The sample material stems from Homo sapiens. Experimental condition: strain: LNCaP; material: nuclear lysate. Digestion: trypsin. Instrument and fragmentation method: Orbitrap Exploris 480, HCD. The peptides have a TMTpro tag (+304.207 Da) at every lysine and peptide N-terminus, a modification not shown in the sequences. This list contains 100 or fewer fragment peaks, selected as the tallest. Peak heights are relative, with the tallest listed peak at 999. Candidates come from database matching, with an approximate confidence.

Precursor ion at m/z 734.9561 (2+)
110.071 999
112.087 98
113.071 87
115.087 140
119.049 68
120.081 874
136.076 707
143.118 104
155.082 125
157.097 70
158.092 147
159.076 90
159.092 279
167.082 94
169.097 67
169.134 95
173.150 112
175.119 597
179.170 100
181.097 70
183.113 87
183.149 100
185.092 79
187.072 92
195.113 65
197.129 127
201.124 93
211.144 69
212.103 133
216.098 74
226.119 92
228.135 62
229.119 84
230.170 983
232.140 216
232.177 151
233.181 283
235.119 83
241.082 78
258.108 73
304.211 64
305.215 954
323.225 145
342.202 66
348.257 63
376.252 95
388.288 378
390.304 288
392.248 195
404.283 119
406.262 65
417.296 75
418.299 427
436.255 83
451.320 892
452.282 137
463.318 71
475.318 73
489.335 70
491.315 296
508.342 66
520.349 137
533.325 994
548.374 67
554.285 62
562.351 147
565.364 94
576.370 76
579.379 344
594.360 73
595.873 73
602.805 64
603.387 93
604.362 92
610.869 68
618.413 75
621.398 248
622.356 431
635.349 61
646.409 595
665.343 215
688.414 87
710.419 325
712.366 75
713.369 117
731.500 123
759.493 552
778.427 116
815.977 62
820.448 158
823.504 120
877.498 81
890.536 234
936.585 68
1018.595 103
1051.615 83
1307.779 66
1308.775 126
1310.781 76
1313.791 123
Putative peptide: LDLLMQK
Confidence: 99%
PTMs: only the fixed ones
Theoretical neutral mass: 1467.8980 Da
Mass error: -0.3 ppm
Cleavages seen: 6 of 6
Species: Homo sapiens
Observed mass: 1467.898 Da
Residues whose order the peaks leave open: none
Interpreted peaks: 451.320 is y1 +K; 579.379 is y2 +Q; 710.419 is y3 +M; 823.504 is y4 +L; 936.585 is y5 +L; 1051.615 is y6 +D; 418.299 is b1 +L; 533.325 is b2 +D; 646.409 is b3 +L; 759.493 is b4 +L; 890.536 is b5 +M; 1018.595 is b6 +Q; 562.351 is y2-NH3; 390.304 is a1; 618.413 is a3; 731.500 is a4; 342.202 is internal-DLL; 305.215 is tag ion